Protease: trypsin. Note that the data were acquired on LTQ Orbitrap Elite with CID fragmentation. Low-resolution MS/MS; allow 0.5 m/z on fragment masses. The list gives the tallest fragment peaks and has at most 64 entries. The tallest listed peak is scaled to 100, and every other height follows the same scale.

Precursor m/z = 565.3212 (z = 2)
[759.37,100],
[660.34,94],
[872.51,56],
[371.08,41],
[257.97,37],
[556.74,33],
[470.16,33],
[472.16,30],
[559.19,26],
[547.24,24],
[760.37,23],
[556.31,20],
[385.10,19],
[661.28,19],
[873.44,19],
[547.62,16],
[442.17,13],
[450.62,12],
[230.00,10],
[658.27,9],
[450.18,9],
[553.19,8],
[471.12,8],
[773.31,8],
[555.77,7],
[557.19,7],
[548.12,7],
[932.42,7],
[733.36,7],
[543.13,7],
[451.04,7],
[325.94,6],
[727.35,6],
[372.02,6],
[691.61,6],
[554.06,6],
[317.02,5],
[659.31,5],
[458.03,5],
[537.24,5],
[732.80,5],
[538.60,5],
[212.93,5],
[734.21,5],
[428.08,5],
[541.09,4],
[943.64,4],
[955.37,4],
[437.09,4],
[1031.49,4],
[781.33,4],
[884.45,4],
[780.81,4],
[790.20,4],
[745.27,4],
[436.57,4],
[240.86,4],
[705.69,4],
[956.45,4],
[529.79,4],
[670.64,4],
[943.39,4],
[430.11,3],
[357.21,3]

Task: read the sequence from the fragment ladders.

The 2+ precursor at m/z 565.3212 corresponds to a neutral mass of 1128.628 Da.

In the y series, reading runs from the C-terminus and begins at water plus a proton (19.018):
y ion 385.10: +366.08 = an unassigned stretch
y ion 472.16: +87.06 = S
y ion 559.19: +87.03 = S
y ion 660.34: +101.15 = T
y ion 759.37: +99.03 = V
y ion 872.51: +113.14 = L/I
y ion 943.39: +70.88 = A
MH+ - last y ion: 186.25 = W

Stepping through the b ions from the N-terminus, beginning from a proton (1.007):
b2 257.97: +256.96 = a mass that would fit A + W, or C(+57.02) + P, or E + K/Q, or R + T
b3 371.08: +113.11 = L/I
b4 470.16: +99.08 = V
b6 658.27: +188.11 = a mass that would fit G + M, or S + T
b7 745.27: +87.00 = S
b9 955.37: +210.10 = a mass that would fit L/I + P
Difference between MH+ less water and the last b ion: 156.25 = R

These singly charged ions give only part of the sequence: WALVTSS[210.10 Da]R. L is written for L/I.

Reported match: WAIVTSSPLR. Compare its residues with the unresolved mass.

Gap 210.10 -> PL (210.137)
Total: 1128.629 Da calculated, 1128.628 Da from the precursor.

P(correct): 0.99
Explained peaks:
| m/z | ion |
|---|---|
| 759.37 | y7 |
| 660.34 | y6 |
| 872.51 | y8 |
| 371.08 | b3 |
| 257.97 | b2 |
| 470.16 | b4 |
| 472.16 | y4 |
| 559.19 | y5 |
| 760.37 | y7 13C |
| 556.31 | p-18^2 |
| 385.10 | y3 |
| 661.28 | y6 13C |
| 873.44 | y8 13C |
| 442.17 | a4 |
| 230.00 | a2 |
| 658.27 | b6 |
| 553.19 | b5-18 |
| 471.12 | b4 13C |
| 727.35 | b7-18 |
| 372.02 | b3 13C |
| 955.37 | b9 |
| 745.27 | b7 |
| 943.39 | y9 |